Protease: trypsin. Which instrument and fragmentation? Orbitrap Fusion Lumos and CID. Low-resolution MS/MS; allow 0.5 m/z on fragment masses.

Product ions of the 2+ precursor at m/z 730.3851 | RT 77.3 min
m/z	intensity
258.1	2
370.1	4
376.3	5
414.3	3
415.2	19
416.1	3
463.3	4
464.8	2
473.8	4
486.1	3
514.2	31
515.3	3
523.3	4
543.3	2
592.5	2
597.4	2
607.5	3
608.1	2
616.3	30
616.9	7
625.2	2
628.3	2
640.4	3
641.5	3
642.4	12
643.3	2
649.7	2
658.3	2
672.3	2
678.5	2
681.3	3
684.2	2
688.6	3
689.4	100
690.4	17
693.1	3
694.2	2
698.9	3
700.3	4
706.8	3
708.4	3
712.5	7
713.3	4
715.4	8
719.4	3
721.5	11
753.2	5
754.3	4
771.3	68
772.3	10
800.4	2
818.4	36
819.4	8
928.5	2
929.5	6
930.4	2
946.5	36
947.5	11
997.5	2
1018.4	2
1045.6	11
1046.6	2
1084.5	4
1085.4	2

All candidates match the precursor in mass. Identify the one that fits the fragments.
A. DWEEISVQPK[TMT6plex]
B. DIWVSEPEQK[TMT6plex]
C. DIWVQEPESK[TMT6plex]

Answer C: DIWVQEPESK[TMT6plex]. b and y ions matched: 5 for A, 9 for B and 16 for C.

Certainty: 0.99
Labelled peaks: y1 at 376.3, y2 at 463.3, y4 at 689.4, y5 at 818.4, y6 at 946.5, y6++ at 473.8, y7 at 1045.6, y7++ at 523.3, y8++ at 616.3, b3 at 415.2, b4 at 514.2, b5 at 642.4, b6 at 771.3, b8 at 997.5, b9 at 1084.5, y5-H2O at 800.4, y6-H2O at 928.5, y6-NH3 at 929.5, b5-NH3 at 625.2, b6-H2O at 753.2, precursor-H2O++ at 721.5, b3 isotope at 416.1, b4 isotope at 515.3, b5 isotope at 643.3, y4 isotope at 690.4, b6 isotope at 772.3, y5 isotope at 819.4, y6-NH3 isotope at 930.4, y6 isotope at 947.5, y7 isotope at 1046.6, b9 isotope at 1085.4